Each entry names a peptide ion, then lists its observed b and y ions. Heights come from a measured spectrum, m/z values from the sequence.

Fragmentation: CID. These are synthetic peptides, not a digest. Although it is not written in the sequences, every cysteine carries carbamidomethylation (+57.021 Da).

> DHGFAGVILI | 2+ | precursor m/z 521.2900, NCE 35
(245.19 126) (y2);
(253.09 2) (b2);
(293.12 1) (b6²⁺);
(310.11 1) (b3);
(358.27 55) (y3);
(399.20 157) (b8²⁺);
(455.74 999) (b9²⁺);
(457.18 21) (b4);
(457.34 21) (y4);
(463.78 4) (y9²⁺);
(514.36 2) (y5);
(528.22 5) (b5);
(585.24 7) (b6);
(585.40 7) (y6);
(684.31 120) (b7);
(732.47 1) (y7);
(789.49 4) (y8);
(797.39 481) (b8);
(910.48 175) (b9);
(926.55 1) (y9)

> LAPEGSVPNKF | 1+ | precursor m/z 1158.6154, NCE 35
(408.22 8) (y3);
(411.22 4) (b4);
(468.25 8) (b5);
(505.28 548) (y4);
(555.28 18) (b6);
(604.35 44) (y5);
(654.35 116) (b7);
(691.38 17) (y6);
(748.40 157) (y7);
(751.40 3) (b8);
(865.44 17) (b9);
(877.44 11) (y8);
(974.49 999) (y9);
(993.54 67) (b10);
(1045.53 33) (y10)

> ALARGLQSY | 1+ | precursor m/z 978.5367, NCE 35
(397.17 35) (y3);
(412.27 817) (b4);
(469.29 118) (b5);
(510.26 11) (y4);
(567.28 28) (y5);
(582.37 212) (b6);
(710.43 539) (b7);
(723.38 228) (y6);
(794.42 361) (y7);
(797.46 999) (b8);
(907.50 63) (y8)

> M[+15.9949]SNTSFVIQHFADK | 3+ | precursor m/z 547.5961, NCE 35
(167.09 5) (y3²⁺);
(235.07 118) (b2);
(262.14 74) (y2);
(309.16 77) (y5²⁺);
(333.18 66) (y3);
(349.12 56) (b3);
(373.19 53) (y6²⁺);
(429.73 349) (y7²⁺);
(450.17 39) (b4);
(479.26 254) (y8²⁺);
(480.25 264) (y4);
(537.20 109) (b5);
(552.80 119) (y9²⁺);
(581.27 61) (b10²⁺);
(596.31 496) (y10²⁺);
(617.30 221) (y5);
(646.84 310) (y11²⁺);
(654.81 36) (b11²⁺);
(684.27 89) (b6);
(703.86 999) (y12²⁺);
(745.36 191) (y6);
(747.37 872) (y13²⁺);
(747.84 872) (b13²⁺);
(783.33 87) (b7);
(858.45 155) (y7);
(896.42 11) (b8);
(957.52 24) (y8);
(1024.48 8) (b9);
(1104.58 6) (y9);
(1191.62 8) (y10)

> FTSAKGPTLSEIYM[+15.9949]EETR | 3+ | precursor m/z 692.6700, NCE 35
(203.11 1) (y3²⁺);
(249.12 57) (b2);
(268.15 6) (b5²⁺);
(276.17 113) (y2);
(336.16 3) (b3);
(341.15 33) (y5²⁺);
(345.18 5) (b7²⁺);
(405.21 107) (y3);
(407.19 22) (b4);
(422.68 178) (y6²⁺);
(452.25 38) (b9²⁺);
(479.22 181) (y7²⁺);
(495.77 41) (b10²⁺);
(534.25 324) (y4);
(535.29 157) (b5);
(543.74 53) (y8²⁺);
(560.29 261) (b11²⁺);
(587.26 93) (y9²⁺);
(592.31 43) (b6);
(616.83 250) (b12²⁺);
(643.80 33) (y10²⁺);
(681.29 647) (y5);
(698.36 33) (b13²⁺);
(742.85 162) (y12²⁺);
(771.36 46) (y13²⁺);
(771.88 228) (b14²⁺);
(790.41 44) (b8);
(835.41 23) (y14²⁺);
(836.40 145) (b15²⁺);
(844.35 999) (y6);
(900.92 315) (b16²⁺);
(903.49 150) (b9);
(914.44 415) (y16²⁺);
(951.45 199) (b17²⁺);
(957.43 294) (y7);
(964.97 47) (y17²⁺);
(990.53 47) (b10);
(1086.48 66) (y8);
(1119.57 207) (b11);
(1173.51 55) (y9);
(1232.65 107) (b12);
(1286.59 3) (y10);
(1387.64 1) (y11);
(1395.72 10) (b13);
(1484.69 1) (y12);
(1542.75 3) (b14)

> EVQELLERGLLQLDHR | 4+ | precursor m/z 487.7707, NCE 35
(143.07 1) (y3³⁺);
(156.59 4) (y2²⁺);
(175.12 6) (y1);
(214.11 1) (y3²⁺);
(223.45 1) (y5³⁺);
(229.12 12) (b2);
(261.15 2) (y6³⁺);
(270.65 3) (y4²⁺);
(298.84 1) (y7³⁺);
(312.18 25) (y2);
(317.85 1) (y8³⁺);
(334.68 5) (y5²⁺);
(357.18 4) (b3);
(369.88 33) (y9³⁺);
(391.22 32) (y6²⁺);
(412.90 178) (y10³⁺);
(427.20 17) (y3);
(450.59 999) (y11³⁺);
(476.27 97) (y8²⁺);
(488.29 1) (y12³⁺);
(527.78 2) (b9²⁺);
(531.30 843) (y13³⁺);
(540.29 23) (y4);
(554.32 7) (y9²⁺);
(573.99 296) (y14³⁺);
(584.32 4) (b10²⁺);
(591.99 1) (b15³⁺);
(599.30 1) (b5);
(607.01 2) (y15³⁺);
(618.84 83) (y10²⁺);
(668.35 13) (y5);
(675.39 17) (y11²⁺);
(704.89 3) (b12²⁺);
(712.39 1) (b6);
(731.93 3) (y12²⁺);
(761.44 1) (b13²⁺);
(781.43 1) (y6);
(796.45 4) (y13²⁺);
(841.43 1) (b7);
(860.48 1) (y14²⁺);
(887.48 1) (b15²⁺);
(1167.64 1) (b10)

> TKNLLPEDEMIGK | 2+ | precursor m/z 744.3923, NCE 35
(230.15 25) (b2);
(317.22 7) (y3);
(334.21 2) (b6²⁺);
(344.19 22) (b3);
(411.19 4) (y7²⁺);
(448.26 16) (y4);
(456.25 22) (b8²⁺);
(457.28 55) (b4);
(516.26 5) (y9²⁺);
(570.36 347) (b5);
(577.30 60) (y5);
(586.29 4) (b10²⁺);
(629.82 28) (y11²⁺);
(667.41 10) (b6);
(671.34 9) (b12²⁺);
(692.33 37) (y6);
(693.87 22) (y12²⁺);
(796.46 15) (b7);
(821.37 14) (y7);
(911.48 49) (b8);
(918.42 999) (y8);
(1031.51 184) (y9);
(1040.53 11) (b9);
(1144.59 69) (y10);
(1171.57 16) (b10);
(1258.63 155) (y11);
(1284.65 46) (b11);
(1341.67 11) (b12)